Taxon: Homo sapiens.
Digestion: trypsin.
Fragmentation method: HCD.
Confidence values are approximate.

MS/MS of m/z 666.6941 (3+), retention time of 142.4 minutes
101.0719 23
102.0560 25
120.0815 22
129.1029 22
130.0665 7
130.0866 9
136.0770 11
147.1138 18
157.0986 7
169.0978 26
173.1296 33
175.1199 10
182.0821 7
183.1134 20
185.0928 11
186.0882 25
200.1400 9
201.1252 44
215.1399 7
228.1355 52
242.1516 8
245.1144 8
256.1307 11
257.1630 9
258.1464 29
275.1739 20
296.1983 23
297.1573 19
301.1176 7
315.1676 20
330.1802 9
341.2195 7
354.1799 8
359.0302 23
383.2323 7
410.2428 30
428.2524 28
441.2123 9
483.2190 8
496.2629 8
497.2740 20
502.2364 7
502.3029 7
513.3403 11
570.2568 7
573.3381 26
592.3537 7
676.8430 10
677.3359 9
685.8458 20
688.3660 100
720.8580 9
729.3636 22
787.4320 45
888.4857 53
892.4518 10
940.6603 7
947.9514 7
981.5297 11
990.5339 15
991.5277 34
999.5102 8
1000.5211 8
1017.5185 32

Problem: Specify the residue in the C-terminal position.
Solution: K, lysine.

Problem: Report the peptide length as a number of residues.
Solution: Length: 20 residues.

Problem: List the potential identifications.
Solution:
- LSLGGISPAGQETVDANLQK (prob. 99%)

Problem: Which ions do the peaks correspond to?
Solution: imm. Q 101.0719; imm. E 102.0560; y1-H2O 129.1029; y1-NH3 130.0866; y1 147.1138; int SP-CO 157.0986; int PA 169.0978; a2 173.1296; b2-H2O 183.1134; int SP 185.0928; int GQ 186.0882; int NL-CO 200.1400; b2 201.1252; int NL 228.1355; int LQ 242.1516; int SPA 256.1307; y2-H2O 257.1630; y2-NH3 258.1464; y2 275.1739; b3-H2O 296.1983; int DAN 301.1176; int SLGG 315.1676; int LGGI 341.2195; int PAGQ 354.1799; b5-H2O 410.2428; b5 428.2524; int PAGQE 483.2190; y4 502.3029; y5 573.3381; y13-H2O(2+) 676.8430; y13-NH3(2+) 677.3359; y13(2+) 685.8458; y6 688.3660; y14-NH3(2+) 720.8580; y14(2+) 729.3636; y7 787.4320; y8 888.4857; b11 981.5297; y9-H2O 999.5102; y9-H2O isotope 1000.5211; y9 1017.5185

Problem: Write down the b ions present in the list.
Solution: b2, b5 and b11.

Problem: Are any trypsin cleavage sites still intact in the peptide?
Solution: Zero missed sites.

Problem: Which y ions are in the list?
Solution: y1, y2, y4, y5, y6, y7, y8, y9, y13 and y14.